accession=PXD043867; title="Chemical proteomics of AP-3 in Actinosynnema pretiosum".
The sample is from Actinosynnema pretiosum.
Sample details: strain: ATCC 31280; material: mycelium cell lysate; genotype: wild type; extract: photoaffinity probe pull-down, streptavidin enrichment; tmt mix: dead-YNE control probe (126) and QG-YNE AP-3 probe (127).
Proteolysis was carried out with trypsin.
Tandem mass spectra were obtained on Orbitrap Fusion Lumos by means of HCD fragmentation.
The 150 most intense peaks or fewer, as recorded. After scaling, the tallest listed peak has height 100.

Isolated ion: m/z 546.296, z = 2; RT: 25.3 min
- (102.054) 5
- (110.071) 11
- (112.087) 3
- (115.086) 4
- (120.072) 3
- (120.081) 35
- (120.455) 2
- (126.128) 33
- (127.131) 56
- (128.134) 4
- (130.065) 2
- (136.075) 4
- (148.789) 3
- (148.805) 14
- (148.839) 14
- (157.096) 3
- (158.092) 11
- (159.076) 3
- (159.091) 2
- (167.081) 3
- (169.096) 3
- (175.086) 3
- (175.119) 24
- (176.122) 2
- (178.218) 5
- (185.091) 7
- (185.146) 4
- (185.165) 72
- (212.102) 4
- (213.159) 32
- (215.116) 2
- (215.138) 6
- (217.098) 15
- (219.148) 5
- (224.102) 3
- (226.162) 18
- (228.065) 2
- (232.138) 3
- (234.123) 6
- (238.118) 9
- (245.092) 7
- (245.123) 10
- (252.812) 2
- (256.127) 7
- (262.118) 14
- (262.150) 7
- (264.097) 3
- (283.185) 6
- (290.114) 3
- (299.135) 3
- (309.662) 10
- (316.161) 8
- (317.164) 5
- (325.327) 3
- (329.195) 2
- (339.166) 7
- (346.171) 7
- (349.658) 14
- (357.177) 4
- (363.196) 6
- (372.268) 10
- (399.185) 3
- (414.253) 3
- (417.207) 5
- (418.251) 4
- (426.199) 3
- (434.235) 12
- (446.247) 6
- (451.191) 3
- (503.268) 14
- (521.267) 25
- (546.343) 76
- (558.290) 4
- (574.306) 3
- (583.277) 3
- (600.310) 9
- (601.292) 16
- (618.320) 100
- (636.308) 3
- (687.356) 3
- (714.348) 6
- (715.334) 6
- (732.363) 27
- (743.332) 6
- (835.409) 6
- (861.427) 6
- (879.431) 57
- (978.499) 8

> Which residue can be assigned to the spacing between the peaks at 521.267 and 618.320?
Gap: 97.053 | Match: proline (P) | Residue mass: 97.053

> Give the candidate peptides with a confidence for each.
IVFNPSATSR
How sure: 0.99

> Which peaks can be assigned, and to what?
112.087 is immonium R-17, 120.081 is immonium F, 157.096 is PS-28 internal, 158.092 is y1-17, 159.076 is SA internal, 167.081 is PS-18 internal, 175.119 is y1, 176.122 is y1 13C, 185.091 is PS internal, 185.165 is a2, 212.102 is NP internal, 213.159 is b2, 234.123 is FN-28 internal, 238.118 is PSA-18 internal, 245.123 is y2-17, 256.127 is PSA internal, 262.118 is FN internal, 262.150 is y2, 299.135 is NPS internal, 309.662 is y6^2, 346.171 is y3-17, 357.177 is PSAT internal, 363.196 is y3, 417.207 is y4-17, 434.235 is y4, 521.267 is y5, 600.310 is y6-18, 601.292 is y6-17, 618.320 is y6, 714.348 is y7-18, 715.334 is y7-17, 732.363 is y7, 861.427 is y8-18, 879.431 is y8, 978.499 is y9